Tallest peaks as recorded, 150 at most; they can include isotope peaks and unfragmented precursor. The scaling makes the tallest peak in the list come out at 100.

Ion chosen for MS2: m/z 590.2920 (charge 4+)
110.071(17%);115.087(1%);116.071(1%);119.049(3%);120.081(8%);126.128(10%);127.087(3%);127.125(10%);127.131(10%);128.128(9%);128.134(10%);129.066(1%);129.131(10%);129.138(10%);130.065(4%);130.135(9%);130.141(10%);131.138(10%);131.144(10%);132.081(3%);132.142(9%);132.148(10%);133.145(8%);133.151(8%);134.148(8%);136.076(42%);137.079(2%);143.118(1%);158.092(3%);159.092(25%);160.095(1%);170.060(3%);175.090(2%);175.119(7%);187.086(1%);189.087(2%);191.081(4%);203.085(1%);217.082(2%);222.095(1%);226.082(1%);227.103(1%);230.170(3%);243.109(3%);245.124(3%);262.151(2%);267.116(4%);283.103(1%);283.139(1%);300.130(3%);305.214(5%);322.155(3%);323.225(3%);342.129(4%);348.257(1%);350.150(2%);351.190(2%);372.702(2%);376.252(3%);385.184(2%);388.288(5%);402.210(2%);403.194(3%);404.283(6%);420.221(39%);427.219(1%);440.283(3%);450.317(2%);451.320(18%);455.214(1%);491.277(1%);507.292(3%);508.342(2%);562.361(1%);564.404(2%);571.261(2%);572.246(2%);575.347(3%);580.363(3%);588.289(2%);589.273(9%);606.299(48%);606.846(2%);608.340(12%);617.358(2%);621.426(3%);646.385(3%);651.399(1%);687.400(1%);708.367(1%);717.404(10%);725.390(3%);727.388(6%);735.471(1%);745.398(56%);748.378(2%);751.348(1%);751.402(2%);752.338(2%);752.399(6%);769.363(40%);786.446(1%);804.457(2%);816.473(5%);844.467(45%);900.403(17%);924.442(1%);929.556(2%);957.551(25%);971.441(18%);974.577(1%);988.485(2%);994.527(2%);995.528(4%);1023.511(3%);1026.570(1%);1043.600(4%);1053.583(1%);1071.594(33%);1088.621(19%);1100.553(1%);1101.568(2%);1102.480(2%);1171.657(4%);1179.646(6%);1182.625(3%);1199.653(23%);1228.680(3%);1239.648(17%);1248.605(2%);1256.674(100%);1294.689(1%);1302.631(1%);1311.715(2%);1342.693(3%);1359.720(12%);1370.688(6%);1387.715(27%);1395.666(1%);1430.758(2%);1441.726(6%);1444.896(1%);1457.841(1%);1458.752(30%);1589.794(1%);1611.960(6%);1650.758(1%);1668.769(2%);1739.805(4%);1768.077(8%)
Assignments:
* 175.119 = y1 +R
* 262.151 = y2 +S
* 420.221 = y4 +GT
* 606.299 = y5 +W
* 769.363 = y6 +Y
* 385.184 = y6++
* 900.403 = y7 +M
* 971.441 = y8 +A
* 1102.480 = y9 +M
* 376.252 = b1 +(+304.21)-A
* 507.292 = b2 +M
* 608.340 = b3 +T
* 745.398 = b4 +H
* 844.467 = b5 +V
* 957.551 = b6 +I
* 1071.594 = b7 +N
* 1199.653 = b8 +Q
* 1256.674 = b9 +G
* 1387.715 = b10 +M
* 1458.752 = b11 +A
* 1589.794 = b12 +M
* 158.092 = y1-NH3
* 245.124 = y2-NH3
* 402.210 = y4-H2O
* 403.194 = y4-NH3
* 588.289 = y5-H2O
* 751.348 = y6-H2O
* 752.338 = y6-NH3
* 727.388 = b4-H2O
* 1053.583 = b7-H2O
* 1182.625 = b8-NH3
* 1239.648 = b9-NH3
* 1370.688 = b10-NH3
* 1441.726 = b11-NH3
* 348.257 = a1
* 717.404 = a4
* 816.473 = a5
* 929.556 = a6
* 1043.600 = a7
* 1171.657 = a8
* 1228.680 = a9
* 1359.720 = a10
* 1430.758 = a11
* 175.090 = internal MA-CO
* 189.087 = internal TS
* 203.085 = internal MA
* 243.109 = internal NQ
* 300.130 = internal NQG
* 322.155 = internal YW-CO
* 350.150 = internal YW
* 110.071 = H immonium
* 136.076 = Y immonium
* 159.092 = W immonium
* 305.214 = whole tag
* 126.128 = reporter
* 127.125 = reporter
* 127.131 = reporter
* 128.128 = reporter
* 128.134 = reporter
* 129.131 = reporter
* 129.138 = reporter
* 130.135 = reporter
* 130.141 = reporter
* 131.138 = reporter
* 131.144 = reporter
* 132.142 = reporter
* 132.148 = reporter
* 133.145 = reporter
* 133.151 = reporter
* 134.148 = reporter
* 137.079 = Y immonium isotope
* 160.095 = W immonium isotope
Leading candidate: (+304.21)-AMTHVINQGMAMYWGTSR, 0.99
Monoisotopic mass: 2357.1404 Da
Explained intensity: 80%
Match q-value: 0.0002
Measured neutral mass: 2357.139 Da
Order not shown by the fragments: G15-T16

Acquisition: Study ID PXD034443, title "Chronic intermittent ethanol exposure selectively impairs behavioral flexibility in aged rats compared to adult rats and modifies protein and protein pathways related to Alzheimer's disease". The biological material was derived from Rattus norvegicus. Experimental condition: material: hippocampus; time: young adult (8 weeks old at start); tmt mix: ethanol gavage and water gavage rats; fraction: 22. Protease used: trypsin. The spectra were recorded on Q Exactive HF.